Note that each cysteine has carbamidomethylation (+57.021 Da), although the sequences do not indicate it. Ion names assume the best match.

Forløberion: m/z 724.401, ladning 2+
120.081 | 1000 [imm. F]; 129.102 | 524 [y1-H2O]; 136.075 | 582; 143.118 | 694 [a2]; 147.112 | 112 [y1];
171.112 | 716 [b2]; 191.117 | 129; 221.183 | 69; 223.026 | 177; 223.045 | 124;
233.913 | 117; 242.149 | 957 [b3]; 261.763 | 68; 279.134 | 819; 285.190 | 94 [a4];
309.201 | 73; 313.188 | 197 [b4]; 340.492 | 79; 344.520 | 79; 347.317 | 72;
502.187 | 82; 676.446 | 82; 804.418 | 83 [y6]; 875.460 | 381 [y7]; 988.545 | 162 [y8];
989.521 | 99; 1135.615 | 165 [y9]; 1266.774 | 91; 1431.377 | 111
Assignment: GLAAFLADWEKVK [confident]
Modifications: none
Monoisotopic mass: 1446.7871 Da
Backbone bonds with an ion: 7 of 12
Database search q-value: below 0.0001
Protein: Probable transaldolase (tal, A0A060HKM8)
Location: 201-213
Organism: Nitrososphaera viennensis
Neutral mass: 1446.787 Da
Order not fixed by the main ion series: G1-L2, D8-V12

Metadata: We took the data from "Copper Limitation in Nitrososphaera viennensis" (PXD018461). The analysed material came from Nitrososphaera viennensis EN76. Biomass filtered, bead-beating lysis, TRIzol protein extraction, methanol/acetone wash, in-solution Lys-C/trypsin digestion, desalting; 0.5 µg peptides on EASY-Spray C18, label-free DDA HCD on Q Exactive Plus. Experimental condition: strain: EN76; material: cells; treatment: copper limitation (TETA chelator); time: 13 days; extract: TRIzol protein extract. Proteins were subjected to digestion with trypsin. MS instrument: Q Exactive Plus. Fragment peaks have been charge-reduced to 1+ wherever their charge could be determined.